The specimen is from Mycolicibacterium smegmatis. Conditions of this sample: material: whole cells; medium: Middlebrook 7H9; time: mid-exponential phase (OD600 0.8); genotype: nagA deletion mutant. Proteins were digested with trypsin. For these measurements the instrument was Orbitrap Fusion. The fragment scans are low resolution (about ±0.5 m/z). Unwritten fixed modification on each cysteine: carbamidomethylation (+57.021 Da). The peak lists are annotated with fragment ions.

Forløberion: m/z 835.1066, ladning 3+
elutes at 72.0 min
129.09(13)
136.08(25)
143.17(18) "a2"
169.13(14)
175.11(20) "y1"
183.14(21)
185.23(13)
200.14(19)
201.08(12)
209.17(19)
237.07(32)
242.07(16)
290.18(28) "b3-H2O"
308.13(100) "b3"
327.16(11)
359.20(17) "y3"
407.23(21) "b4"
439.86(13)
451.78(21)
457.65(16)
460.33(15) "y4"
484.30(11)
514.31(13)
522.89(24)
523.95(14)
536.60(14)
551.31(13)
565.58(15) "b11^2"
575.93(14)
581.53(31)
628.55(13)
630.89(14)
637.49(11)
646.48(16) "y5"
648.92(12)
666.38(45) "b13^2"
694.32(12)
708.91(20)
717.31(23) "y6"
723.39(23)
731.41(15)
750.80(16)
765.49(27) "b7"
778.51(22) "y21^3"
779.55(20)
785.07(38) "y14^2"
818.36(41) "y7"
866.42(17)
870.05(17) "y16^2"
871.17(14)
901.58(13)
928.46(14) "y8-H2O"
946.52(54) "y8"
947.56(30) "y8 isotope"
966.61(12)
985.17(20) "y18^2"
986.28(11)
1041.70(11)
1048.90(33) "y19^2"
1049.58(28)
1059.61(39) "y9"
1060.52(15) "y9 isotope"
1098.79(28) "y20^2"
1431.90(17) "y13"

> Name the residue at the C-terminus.
R (arginine).

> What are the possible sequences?
#1 AVHVKDDGLHGSDLIQTAWTLAR [99%]

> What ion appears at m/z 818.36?
m/z 818.36 is due to y7, that is, the last 7 residues (TAWTLAR), charge 1+.